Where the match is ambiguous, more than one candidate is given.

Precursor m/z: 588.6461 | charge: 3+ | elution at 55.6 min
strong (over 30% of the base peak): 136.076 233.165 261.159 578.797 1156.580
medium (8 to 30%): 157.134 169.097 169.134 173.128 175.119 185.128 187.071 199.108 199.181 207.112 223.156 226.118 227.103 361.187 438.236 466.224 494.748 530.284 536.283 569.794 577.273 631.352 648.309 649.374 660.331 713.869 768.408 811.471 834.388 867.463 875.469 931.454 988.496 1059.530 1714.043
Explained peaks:
175.119	y1 +R
631.352	y6
768.408	y7 +H
988.496	y9 +GY
494.748	y9 2+
1059.530	y10 +A
1156.580	y11 +P
578.797	y11 2+
660.331	y12 2+ +Y
261.159	b2 +FI
569.794	y11-H2O 2+
233.165	a2
157.134	internal-IA-CO
169.097	internal-PA
185.128	internal-IA
226.118	internal-PAG
136.076	imm Y
Sequence: FIIAYPAGYHTANGIR
Confidence: 99%
Competing matches: none
Mods: none; Elemental formula: C83H122N22O21; Monoisotopic mass: 1762.9155 Da; Precursor error: +0.6 ppm; From protein: RH04289p (SdhC, Q8MYW1); Location: 120-135; Organism: Drosophila melanogaster; Neutral mass: 1762.916 Da; Residues the ladder does not order: F1-I2, I3-A4, G8-Y9, T11-I15

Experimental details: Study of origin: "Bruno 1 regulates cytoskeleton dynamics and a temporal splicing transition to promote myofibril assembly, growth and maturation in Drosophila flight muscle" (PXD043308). In terms of species, the sample is from Drosophila melanogaster. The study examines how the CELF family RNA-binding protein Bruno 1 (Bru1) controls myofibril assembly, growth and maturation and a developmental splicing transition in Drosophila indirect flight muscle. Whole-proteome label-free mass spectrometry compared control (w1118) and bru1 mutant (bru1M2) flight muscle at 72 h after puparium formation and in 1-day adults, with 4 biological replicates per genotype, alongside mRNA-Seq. Experimental condition: material: flight muscle. The proteins underwent trypsin digestion. Run on Q Exactive HF, fragmented with HCD.